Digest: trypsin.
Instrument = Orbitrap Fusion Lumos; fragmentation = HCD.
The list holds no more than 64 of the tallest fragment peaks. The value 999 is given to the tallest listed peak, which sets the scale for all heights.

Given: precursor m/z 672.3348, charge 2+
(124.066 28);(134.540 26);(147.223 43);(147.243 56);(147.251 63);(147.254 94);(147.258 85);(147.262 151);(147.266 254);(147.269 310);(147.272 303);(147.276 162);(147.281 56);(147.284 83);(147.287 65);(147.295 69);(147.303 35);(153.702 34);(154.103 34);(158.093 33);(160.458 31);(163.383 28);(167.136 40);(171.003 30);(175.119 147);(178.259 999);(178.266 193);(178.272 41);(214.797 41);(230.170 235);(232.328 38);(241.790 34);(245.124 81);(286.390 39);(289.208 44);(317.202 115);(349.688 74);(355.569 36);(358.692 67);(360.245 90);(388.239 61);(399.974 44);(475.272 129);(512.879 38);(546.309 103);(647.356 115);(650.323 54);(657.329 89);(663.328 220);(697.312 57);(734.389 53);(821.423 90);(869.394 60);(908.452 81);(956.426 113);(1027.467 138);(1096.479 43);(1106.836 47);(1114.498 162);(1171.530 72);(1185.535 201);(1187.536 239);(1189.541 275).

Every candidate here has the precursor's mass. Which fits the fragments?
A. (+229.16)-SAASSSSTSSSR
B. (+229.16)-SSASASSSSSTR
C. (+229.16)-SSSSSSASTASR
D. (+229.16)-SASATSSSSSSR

Select D ((+229.16)-SASATSSSSSSR). The b and y ion matches total 7 for A, 5 for B, 3 for C and 13 for D.

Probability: 0.99
Peak labels: cleaved tag 230.170 | p-18^2 663.328 | y1 175.119 | y11 1027.467 | b3 475.272 | b5 647.356 | b1 317.202 | y10 956.426 | b4 546.309 | a2 360.245 | b7 821.423 | b8 908.452 | y2-17 245.124 | b2 388.239 | y9 869.394 | y7 697.312 | b6 734.389 | a1 289.208 | y1-17 158.093